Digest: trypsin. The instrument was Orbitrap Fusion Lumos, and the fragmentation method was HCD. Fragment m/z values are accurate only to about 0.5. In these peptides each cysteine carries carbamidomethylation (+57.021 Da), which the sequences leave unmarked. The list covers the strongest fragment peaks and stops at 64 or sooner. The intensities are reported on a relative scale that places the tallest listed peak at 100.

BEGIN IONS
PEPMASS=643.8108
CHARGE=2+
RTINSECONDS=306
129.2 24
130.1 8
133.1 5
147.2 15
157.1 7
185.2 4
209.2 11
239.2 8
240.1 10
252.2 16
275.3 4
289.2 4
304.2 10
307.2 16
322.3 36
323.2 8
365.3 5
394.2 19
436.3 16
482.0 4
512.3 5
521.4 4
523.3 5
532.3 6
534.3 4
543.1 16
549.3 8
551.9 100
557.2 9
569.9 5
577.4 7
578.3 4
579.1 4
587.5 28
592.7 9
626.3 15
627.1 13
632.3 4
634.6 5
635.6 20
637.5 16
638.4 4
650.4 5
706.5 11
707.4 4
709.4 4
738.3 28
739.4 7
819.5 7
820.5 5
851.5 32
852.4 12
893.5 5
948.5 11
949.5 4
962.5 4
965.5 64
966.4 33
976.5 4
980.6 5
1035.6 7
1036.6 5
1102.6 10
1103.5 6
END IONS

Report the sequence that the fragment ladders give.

A precursor at m/z 643.8108 with charge 2+ means a neutral mass of 1285.607 Da.

Here is the y series, read from the C-terminus and starting from water plus a proton (19.018):
y1 147.2: +128.2 = K/Q
y2 307.2: +160.0 = C(+57.02)
y3 394.2: +87.0 = S
y4 523.3: +129.1 = E
y5 637.5: +114.2 = N
y6 738.3: +100.8 = T
y7 851.5: +113.2 = L/I
y8 965.5: +114.0 = N
y9 1102.6: +137.1 = H
Gap between the last y ion and the whole peptide (MH+): 184.0 = a gap that fits A + L/I, or P + S (order open)

b fragments, read from the N-terminus, starting with one proton (1.007):
b2 185.2: +184.2 = a gap that fits A + L/I, or P + S (order open)
b3 322.3: +137.1 = H
b4 436.3: +114.0 = N
b5 549.3: +113.0 = L/I
b6 650.4: +101.1 = T
b8 893.5: +243.1 = a gap that fits D + K/Q, or E + N, or G + W, or R + S (order open)
b9 980.6: +87.1 = S
(MH+ - H2O) less the final b ion: 288.0 = a gap that fits C(+57.02) + K/Q (order open)

So far the sequence reads <gap 184.2>HNLTNESC(K/Q), with masses in place of the unread parts. Each L may be isoleucine.

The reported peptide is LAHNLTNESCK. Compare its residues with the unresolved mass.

184.2 Da is LA, whose residues add up to 184.121.
Calculated mass 1285.608 Da; observed 1285.607 Da.

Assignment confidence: 99%
Interpreted peaks: 129.2 y(1)-H2O, 147.2 y(1), 157.1 a(2), 185.2 b(2), 289.2 y(2)-H2O, 304.2 b(3)-H2O, 307.2 y(2), 322.3 b(3), 394.2 y(3), 436.3 b(4), 521.4 a(5), 523.3 y(4), 532.3 b(5)-NH3, 549.3 b(5), 551.9 y(9)++, 587.5 y(10)++, 637.5 y(5), 638.4 y(5) 13C, 650.4 b(6), 738.3 y(6), 739.4 y(6) 13C, 851.5 y(7), 852.4 y(7) 13C, 893.5 b(8), 948.5 y(8)-NH3, 949.5 y(8)-NH3 13C, 962.5 b(9)-H2O, 965.5 y(8), 966.4 y(8) 13C, 980.6 b(9), 1102.6 y(9), 1103.5 y(9) 13C